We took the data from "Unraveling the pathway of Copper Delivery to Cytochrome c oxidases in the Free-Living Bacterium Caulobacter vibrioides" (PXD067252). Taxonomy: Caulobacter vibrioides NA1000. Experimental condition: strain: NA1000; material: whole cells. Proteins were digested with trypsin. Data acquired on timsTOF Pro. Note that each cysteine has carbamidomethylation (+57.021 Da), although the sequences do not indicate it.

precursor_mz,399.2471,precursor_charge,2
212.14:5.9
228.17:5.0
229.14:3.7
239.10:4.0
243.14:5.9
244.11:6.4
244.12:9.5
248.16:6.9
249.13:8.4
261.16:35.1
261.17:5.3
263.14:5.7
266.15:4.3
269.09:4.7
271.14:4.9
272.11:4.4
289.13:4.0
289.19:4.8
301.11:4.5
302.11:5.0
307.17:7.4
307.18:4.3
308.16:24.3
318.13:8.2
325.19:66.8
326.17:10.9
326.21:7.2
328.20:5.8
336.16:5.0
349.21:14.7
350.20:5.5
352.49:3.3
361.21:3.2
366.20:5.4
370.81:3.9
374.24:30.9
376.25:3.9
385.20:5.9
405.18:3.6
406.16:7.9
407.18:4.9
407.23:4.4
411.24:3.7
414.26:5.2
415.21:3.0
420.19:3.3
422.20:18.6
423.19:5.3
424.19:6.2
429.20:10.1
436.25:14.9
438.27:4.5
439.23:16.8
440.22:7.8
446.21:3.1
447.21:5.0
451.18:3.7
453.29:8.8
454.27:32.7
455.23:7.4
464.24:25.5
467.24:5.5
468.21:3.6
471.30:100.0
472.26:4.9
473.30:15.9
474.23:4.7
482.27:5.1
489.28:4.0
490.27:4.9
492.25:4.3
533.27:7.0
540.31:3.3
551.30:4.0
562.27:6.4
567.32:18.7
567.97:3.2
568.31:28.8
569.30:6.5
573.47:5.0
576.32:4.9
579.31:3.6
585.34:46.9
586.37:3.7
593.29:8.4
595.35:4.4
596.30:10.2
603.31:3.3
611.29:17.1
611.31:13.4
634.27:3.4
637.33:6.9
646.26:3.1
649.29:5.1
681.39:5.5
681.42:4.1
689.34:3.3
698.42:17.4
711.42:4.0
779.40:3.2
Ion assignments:
m/z 243.14: y2-H2O
m/z 261.16: y2
m/z 325.19: int. LNP
m/z 374.24: y3
m/z 407.23: b4-NH3
m/z 438.27: int. LNPL
m/z 439.23: int. NPLN
m/z 453.29: y4-H2O
m/z 454.27: y4-NH3
m/z 471.30: y4
m/z 568.31: y5-NH3
m/z 585.34: y5
m/z 698.42: y6
Proposed sequence: VLNPLNK
How sure: firm
Next best: nothing close
PTMs: none; Molecular formula: C36H64N10O10; Mass error: -1.3 ppm; Explained intensity: 41%; Bond coverage: 5 of 6; Protein: Glutathione S-transferase (CCNA_00146, A0A0H3C3W1); Measured neutral mass: 796.480 Da; Order taken from the database: N6-K7